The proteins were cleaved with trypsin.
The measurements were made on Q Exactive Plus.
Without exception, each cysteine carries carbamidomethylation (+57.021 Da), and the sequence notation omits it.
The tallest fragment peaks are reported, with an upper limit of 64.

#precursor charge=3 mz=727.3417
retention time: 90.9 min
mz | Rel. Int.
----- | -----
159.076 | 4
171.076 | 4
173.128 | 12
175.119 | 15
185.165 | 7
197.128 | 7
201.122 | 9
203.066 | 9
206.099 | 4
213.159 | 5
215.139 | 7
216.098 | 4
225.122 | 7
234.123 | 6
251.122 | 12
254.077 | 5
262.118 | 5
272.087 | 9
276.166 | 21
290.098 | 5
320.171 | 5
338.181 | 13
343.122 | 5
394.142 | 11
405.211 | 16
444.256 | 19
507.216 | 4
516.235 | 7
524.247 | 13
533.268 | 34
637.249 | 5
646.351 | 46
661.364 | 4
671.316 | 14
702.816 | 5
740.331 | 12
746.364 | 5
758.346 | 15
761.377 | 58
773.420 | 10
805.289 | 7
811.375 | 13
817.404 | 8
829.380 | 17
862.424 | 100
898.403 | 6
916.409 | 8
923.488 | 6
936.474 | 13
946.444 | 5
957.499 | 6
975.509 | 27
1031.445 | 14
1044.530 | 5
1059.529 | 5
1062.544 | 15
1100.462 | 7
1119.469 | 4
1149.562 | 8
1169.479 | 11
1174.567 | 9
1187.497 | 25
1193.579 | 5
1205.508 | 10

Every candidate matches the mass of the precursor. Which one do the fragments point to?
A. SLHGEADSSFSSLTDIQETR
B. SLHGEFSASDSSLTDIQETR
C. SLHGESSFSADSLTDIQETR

B, namely SLHGEFSASDSSLTDIQETR.

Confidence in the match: 99%
Peak assignments: 159.076 (int(SA)), 173.128 (a(2)), 175.119 (y(1)), 197.128 (int(LT-18)), 201.122 (b(2)), 203.066 (int(SD)), 215.139 (int(LT)), 272.087 (int(SDS-18)), 276.166 (y(2)), 290.098 (int(SDS)), 320.171 (b(3)-18), 338.181 (b(3)), 405.211 (y(3)), 507.216 (b(10)-18^2+), 524.247 (b(5)), 533.268 (y(4)), 646.351 (y(5)), 671.316 (b(6)), 740.331 (b(7)-18), 758.346 (b(7)), 761.377 (y(6)), 811.375 (b(8)-18), 829.380 (b(8)), 862.424 (y(7)), 898.403 (b(9)-18), 916.409 (b(9)), 957.499 (y(8)-18), 975.509 (y(8)), 1031.445 (b(10)), 1044.530 (y(9)-18), 1062.544 (y(9)), 1100.462 (b(11)-18), 1149.562 (y(10)), 1187.497 (b(12)-18), 1205.508 (b(12))